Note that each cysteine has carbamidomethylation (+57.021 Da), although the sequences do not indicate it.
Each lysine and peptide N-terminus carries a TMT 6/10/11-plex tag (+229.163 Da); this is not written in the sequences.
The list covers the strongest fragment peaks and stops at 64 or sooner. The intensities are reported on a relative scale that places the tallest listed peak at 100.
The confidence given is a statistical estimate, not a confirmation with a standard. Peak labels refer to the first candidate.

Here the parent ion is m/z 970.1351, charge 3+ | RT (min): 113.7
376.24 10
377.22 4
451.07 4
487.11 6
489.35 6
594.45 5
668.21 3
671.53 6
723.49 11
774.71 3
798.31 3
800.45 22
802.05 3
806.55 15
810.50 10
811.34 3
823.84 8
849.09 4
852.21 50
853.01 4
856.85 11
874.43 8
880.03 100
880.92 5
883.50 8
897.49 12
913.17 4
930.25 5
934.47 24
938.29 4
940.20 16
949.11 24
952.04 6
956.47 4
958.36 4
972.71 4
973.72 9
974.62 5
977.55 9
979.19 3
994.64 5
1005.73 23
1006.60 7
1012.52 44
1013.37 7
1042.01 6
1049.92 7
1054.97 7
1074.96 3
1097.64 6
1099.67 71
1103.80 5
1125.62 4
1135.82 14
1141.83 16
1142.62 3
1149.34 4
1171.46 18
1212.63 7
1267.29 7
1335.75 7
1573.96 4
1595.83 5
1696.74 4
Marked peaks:
* 376.24 = y1
* 594.45 = y3
* 671.53 = b4
* 723.49 = y4
* 798.31 = b12^2
* 800.45 = b5
* 810.50 = y5
* 811.34 = y5 isotope
* 849.09 = b13^2
* 852.21 = y13^2
* 883.50 = b14-18^2
* 897.49 = y6 or b6
* 940.20 = b15-18^2 or y15-18^2
* 949.11 = y15^2 or b15^2
* 1012.52 = y7 or b7
* 1049.92 = b17^2
* 1054.97 = y17^2
* 1125.62 = y8
* 1212.63 = y9
* 1267.29 = b21^2
* 1335.75 = b10
* 1595.83 = b12
* 1696.74 = b13
Suggested sequence: AQIEEPDPPEMETSLDSSEM[Oxidation]AK (almost certain)
Mods: oxidation on M20
Calculated monoisotopic mass: 2907.3771 Da
Explained intensity: 38%
Backbone bonds with an ion: 11 of 21
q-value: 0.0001
Precursor neutral mass: 2907.383 Da
Residues whose order the peaks leave open: A1-E4, P6-P9, M11-E12, L15-S17, M20-A21

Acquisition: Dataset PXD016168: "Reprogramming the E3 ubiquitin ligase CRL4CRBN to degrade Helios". Biological source: Homo sapiens. Experimental condition: run type: fraction series; strain: Jurkat; material: cells; health: T-cell acute lymphoblastic leukemia cell line; time: 4 hours; tmt channels: vehicle (DMSO) x3, ALV1 1 µM, ALV2 1 µM; fraction: 14. Enzyme used for proteolysis: trypsin. Instrument: Orbitrap Fusion Lumos, CID. Fragment tolerance: 0.5 m/z.